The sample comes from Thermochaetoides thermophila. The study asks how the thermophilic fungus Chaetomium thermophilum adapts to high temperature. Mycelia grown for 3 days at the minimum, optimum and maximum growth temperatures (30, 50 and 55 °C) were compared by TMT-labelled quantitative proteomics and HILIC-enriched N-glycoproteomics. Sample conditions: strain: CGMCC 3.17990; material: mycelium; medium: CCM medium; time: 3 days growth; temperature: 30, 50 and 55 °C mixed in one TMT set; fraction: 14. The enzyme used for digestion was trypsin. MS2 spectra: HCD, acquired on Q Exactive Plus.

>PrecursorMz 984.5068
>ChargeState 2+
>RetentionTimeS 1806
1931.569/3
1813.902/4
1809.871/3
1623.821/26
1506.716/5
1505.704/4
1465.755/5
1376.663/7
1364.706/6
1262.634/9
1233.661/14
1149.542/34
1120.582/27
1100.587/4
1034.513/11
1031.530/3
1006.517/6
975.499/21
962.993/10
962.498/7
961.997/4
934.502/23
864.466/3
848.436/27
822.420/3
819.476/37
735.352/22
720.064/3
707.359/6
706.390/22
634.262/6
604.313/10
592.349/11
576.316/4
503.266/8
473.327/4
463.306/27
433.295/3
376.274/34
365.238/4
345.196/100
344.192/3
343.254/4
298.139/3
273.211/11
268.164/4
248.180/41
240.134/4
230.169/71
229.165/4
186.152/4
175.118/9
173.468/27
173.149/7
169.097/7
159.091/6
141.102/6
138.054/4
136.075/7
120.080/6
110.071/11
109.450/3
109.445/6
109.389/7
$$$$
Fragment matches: {"y1 +K[TMT6plex]": 376.27, "y2 +S": 463.31, "y3 +E": 592.35, "y4 +N": 706.39, "y5 +L": 819.48, "y6 +D": 934.50, "y7 +W": 1120.58, "y8 +L": 1233.66, "y9 +M": 1364.71, "y10 +T": 1465.76, "y12 +GT": 1623.82, "b1 +[TMT6plex]-D": 345.20, "b3 +GT": 503.27, "b4 +T": 604.31, "b5 +M": 735.35, "b6 +L": 848.44, "b7 +W": 1034.51, "b8 +D": 1149.54, "b9 +L": 1262.63, "b10 +N": 1376.66, "b11 +E": 1505.70, "a4": 576.32, "a5": 707.36, "a7": 1006.52, "p-H2O++": 975.50, "imm(W)": 159.09, "whole tag": 230.17, "b11 isotope": 1506.72}
Best match: [TMT6plex]-DGTTMLWDLNESK[TMT6plex]
Assignment confidence: 0.99
Modifications: a TMT 6/10/11-plex tag on the N-terminus and a TMT 6/10/11-plex tag on K13
Formula: C80[13C]8H140N18[15N]2O28S
Monoisotopic mass: 1967.0076 Da
Mass error: -4.3 ppm
Share of listed intensity explained: 70%
Backbone bonds with an ion: 11 of 12
Taxon: Chaetomium thermophilum